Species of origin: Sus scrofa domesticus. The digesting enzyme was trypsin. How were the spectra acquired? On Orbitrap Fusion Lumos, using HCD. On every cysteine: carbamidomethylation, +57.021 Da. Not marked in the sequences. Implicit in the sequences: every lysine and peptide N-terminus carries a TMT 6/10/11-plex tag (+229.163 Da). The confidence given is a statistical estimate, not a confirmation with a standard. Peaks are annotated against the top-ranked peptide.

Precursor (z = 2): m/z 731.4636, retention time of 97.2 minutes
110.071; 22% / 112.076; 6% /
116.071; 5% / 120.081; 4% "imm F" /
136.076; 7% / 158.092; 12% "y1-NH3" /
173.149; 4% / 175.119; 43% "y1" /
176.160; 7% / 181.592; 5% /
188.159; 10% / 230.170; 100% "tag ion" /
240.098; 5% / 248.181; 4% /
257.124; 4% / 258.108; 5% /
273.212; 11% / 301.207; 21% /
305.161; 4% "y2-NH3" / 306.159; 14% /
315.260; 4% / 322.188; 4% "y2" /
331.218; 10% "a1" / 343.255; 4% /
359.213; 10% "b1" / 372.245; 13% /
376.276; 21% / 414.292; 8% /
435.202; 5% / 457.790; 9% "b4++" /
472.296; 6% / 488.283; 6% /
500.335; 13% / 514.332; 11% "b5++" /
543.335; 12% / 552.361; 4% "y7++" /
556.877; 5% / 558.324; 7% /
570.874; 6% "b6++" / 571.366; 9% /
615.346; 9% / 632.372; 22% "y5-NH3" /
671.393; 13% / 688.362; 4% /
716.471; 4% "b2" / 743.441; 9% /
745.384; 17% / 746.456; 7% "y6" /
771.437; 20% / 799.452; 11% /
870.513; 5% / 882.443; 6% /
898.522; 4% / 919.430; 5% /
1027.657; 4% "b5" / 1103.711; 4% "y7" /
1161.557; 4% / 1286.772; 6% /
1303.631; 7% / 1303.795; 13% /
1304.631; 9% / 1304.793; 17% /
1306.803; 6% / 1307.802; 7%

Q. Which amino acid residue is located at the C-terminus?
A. Arginine, symbol R.

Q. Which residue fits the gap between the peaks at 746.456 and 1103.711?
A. gap=357.255; residue=lysine (K) with a TMT 6/10/11-plex tag; residue mass=357.258

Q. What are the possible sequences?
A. EKPTLIFR
Assignment confidence: strong, 95%

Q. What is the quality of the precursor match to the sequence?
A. Referenced to the computed m/z of 731.4633, the error is +0.4 ppm.

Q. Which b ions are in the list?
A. b1, b2, b4, b5 and b6.

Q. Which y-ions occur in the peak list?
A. y1, y2, y6 and y7.

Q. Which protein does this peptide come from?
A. Cell surface glycoprotein MUC18 (MCAM, A0A8D0R2S8), residues 205 to 212; the same sequence is also encoded elsewhere (other genes: 15).